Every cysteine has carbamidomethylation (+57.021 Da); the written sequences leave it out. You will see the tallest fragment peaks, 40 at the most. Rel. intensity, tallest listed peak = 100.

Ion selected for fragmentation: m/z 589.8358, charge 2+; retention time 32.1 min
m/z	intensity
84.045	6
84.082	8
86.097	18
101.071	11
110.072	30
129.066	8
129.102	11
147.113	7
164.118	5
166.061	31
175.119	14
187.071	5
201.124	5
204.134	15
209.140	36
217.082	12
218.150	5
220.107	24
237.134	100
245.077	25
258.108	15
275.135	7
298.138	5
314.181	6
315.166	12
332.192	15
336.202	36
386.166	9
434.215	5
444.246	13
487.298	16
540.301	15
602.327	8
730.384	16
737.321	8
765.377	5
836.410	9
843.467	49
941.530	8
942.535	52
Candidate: VHVLQDAALGR (confidence 0.99)
Mods: none
Formula: C51H87N17O15
Mass error: +0.2 ppm
Explained intensity: 64%
Cleavages seen: 7 of 10
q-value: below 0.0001
Protein match: Non-ribosomal peptide synthetase/polyketide synthase (MXAN_3779, Q1D5W2)
Residues the ladder does not order: A7-G10
Annotation: 84.045: Q-17 immonium, 86.097: L/I immonium, 101.071: Q immonium, 110.072: H immonium, 175.119: y1, 187.071: int DA, 209.140: a2, 237.134: b2, 258.108: int DAA, 336.202: b3, 386.166: int QDAA, 487.298: y5, 540.301: y10^2, 602.327: y6, 730.384: y7, 843.467: y8, 942.535: y9

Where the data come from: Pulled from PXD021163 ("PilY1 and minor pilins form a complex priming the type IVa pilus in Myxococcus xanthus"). Organism(s): Myxococcus xanthus DK 1622. Experimental condition: strain: DK1622 derivative. enzyme=trypsin. For these measurements the instrument was Q Exactive.